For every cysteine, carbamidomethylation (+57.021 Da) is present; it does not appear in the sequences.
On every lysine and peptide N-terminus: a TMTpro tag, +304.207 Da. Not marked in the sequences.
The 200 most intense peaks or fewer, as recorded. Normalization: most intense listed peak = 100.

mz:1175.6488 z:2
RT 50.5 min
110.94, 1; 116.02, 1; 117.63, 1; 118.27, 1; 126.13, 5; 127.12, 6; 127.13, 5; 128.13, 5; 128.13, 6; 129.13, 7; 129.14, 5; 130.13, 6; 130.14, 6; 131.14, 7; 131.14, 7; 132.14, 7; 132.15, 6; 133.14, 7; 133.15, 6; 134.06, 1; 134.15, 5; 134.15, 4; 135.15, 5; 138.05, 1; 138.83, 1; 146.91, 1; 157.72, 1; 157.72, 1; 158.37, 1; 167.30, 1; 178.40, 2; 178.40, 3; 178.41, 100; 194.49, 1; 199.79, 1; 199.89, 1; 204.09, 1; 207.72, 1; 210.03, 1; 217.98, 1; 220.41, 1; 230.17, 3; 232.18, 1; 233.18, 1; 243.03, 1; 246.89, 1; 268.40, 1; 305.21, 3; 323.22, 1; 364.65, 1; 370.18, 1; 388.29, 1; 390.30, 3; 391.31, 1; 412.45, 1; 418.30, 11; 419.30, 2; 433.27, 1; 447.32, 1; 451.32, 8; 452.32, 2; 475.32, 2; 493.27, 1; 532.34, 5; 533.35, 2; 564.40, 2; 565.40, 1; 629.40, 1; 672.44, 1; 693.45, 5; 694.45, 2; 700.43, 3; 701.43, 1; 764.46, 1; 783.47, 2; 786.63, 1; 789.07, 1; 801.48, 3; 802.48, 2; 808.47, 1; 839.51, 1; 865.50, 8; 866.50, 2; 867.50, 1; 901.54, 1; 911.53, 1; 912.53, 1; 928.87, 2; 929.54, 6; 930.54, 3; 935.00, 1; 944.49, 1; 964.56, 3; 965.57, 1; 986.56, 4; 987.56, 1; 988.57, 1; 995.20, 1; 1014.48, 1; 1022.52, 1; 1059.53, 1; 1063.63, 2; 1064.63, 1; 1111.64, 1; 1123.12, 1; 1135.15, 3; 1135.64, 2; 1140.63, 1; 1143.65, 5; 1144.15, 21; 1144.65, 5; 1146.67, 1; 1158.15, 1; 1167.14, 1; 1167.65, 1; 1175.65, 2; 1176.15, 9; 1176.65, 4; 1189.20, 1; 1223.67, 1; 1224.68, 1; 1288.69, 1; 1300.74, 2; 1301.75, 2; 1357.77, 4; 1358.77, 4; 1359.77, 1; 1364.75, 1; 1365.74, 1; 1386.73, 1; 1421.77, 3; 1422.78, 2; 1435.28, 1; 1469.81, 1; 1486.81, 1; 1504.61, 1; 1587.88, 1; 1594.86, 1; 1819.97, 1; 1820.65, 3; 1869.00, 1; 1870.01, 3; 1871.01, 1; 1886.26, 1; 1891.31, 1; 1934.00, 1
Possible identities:
1. IGGPATQGPGM(+15.99)VVGDELK - 95%
Mods: oxidation on M11 | Elemental formula: C90[13C]14H174N22[15N]4O32S | Precursor error: -1.2 ppm | Explained intensity: 53% | Backbone bonds with an ion: 16 of 17 | From protein: Protein transport protein Sec23A (SEC23A, Q15436) | Organism: Homo sapiens | Neutral mass: 2349.283 Da | Stretches of unproven order: P9-G10
Annotated peaks: b1+ 418.30 | y5+ 865.50 | y1+ 451.32 | tag reporter 131.14 | tag reporter 131.14 | tag reporter 129.13 | tag reporter 133.14 | tag reporter 132.14 | tag reporter 130.14 | tag reporter 132.15 | b7+ 929.54 | tag reporter 128.13 | tag reporter 133.15 | tag reporter 130.13 | tag reporter 127.12 | tag reporter 127.13 | tag reporter 129.14 | y3+ 693.45 | tag reporter 128.13 | b3+ 532.34 | tag reporter 126.13 | tag reporter 134.15 | tag reporter 135.15 | precursor-CH4SO++ 1143.65 | b8+ 986.56 | tag reporter 134.15 | y11-CH4SO+ isotope 1358.77 | y11-CH4SO+ 1357.77 | b5+ 700.43 | y6+ 964.56 | cleaved tag 305.21 | a1+ 390.30 | b6+ 801.48 | b7+ isotope 930.54 | y11+ 1421.77 | y10-CH4SO+ 1300.74 | y5+ isotope 866.50 | y2+ 564.40 | b1+ isotope 419.30 | y7+ 1063.63 | y10-CH4SO+ isotope 1301.75 | b6+ isotope 802.48 | y11+ isotope 1422.78 | y1+ isotope 452.32 | y3+ isotope 694.45 | b2+ 475.32 | b3+ isotope 533.35 | b6-H2O+ 783.47 | precursor++ 1175.65 | b8+ isotope 987.56 | y6+ isotope 965.57 | y17-CH4SO+ 1869.00 | y7+ isotope 1064.63 | y10+ 1364.75 | b4+ 629.40 | a5+ 672.44 | b10+ 1140.63 | a7+ 901.54 | b5+ isotope 701.43 | precursor-NH3++ 1167.14 | precursor-NH3++ isotope 1167.65 | y11-CH4SO+ 2nd isotope 1359.77 | y4+ 808.47 | y2+ isotope 565.40 | b7-H2O+ isotope 912.53 | y8-CH4SO+ 1146.67 | b7-H2O+ 911.53 | b12+ 1386.73 | a2+ 447.32 | y5+ 2nd isotope 867.50 | a1+ isotope 391.31 | b11-CH4SO+ 1223.67

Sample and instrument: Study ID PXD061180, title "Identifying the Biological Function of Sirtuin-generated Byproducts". The sample was obtained from Homo sapiens. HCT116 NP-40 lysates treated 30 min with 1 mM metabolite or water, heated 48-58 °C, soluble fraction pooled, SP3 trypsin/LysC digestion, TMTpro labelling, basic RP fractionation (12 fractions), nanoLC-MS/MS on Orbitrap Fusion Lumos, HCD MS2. Sample conditions: strain: HCT116; material: cell lysate; extract: soluble fraction after 48-58 °C heat gradient; multiplexed treatments: water control, O-acetyl-ADP-ribose, ADP-ribose, nicotinamide, NAD, AMP (1 mM each). The protein sample was treated with trypsin for digestion. Data were collected with HCD fragmentation on Orbitrap Fusion Lumos.